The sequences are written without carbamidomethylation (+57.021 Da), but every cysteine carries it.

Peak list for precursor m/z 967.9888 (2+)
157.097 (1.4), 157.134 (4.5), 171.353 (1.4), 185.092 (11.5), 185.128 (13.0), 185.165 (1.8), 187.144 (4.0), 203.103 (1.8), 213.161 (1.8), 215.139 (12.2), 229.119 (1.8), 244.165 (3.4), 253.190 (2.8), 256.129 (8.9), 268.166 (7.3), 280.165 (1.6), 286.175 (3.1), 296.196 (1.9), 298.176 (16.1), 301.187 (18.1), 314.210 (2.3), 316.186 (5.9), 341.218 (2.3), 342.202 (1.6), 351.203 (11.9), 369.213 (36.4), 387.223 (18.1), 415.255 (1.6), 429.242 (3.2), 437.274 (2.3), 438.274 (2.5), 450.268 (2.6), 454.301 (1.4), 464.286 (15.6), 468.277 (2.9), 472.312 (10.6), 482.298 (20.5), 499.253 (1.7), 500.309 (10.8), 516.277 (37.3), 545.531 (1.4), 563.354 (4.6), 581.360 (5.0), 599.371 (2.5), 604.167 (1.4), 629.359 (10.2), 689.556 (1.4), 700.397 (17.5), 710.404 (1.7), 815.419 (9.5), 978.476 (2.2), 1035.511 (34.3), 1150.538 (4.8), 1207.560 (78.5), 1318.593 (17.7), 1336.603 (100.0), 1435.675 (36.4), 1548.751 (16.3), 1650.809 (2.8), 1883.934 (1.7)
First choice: LATTLVEGDGYDAISQGPK, 99%
Chemical formula: C84H135N21O31
Precursor mass error: -0.1 ppm
Share of listed intensity explained: 89%
Bonds covered: 16 of 18
Observed mass: 1933.963 Da
Stretches of unproven order: L1-A2, P18-K19
Marked peaks: a2 = 157.13; int(TT-H2O) = 185.09; b2 = 185.13; int(LV-CO) = 185.17; int(TL-CO) = 187.14; int(TT) = 203.10; int(LV) = 213.16; int(TL) = 215.14; int(VE) = 229.12; y2 = 244.17; b3-H2O = 268.17; b3 = 286.18; int(TTL-H2O) = 298.18; y3 = 301.19; int(TTL) = 316.19; int(LVE) = 342.20; b4-H2O = 369.21; b4 = 387.22; int(TTLV) = 415.26; y4 = 429.24; a5 = 472.31; b5-H2O = 482.30; y5-NH3 = 499.25; b5 = 500.31; y5 = 516.28; b6-H2O = 581.36; b6 = 599.37; y6 = 629.36; y7 = 700.40; b7-H2O = 710.40; y8 = 815.42; y9 = 978.48; y10 = 1035.51; y11 = 1150.54; y12 = 1207.56; y13-H2O = 1318.59; y13 = 1336.60; y14 = 1435.68; y15 = 1548.75

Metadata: Organism of origin: Nitrososphaera viennensis EN76. Experimental condition: strain: EN76; material: cells; treatment: copper limitation (TETA chelator); time: 13 days; extract: TRIzol protein extract. Enzyme used for proteolysis: trypsin. The instrument used was Q Exactive Plus. Fragment m/z values are singly charged equivalents where a charge could be assigned, and as recorded otherwise.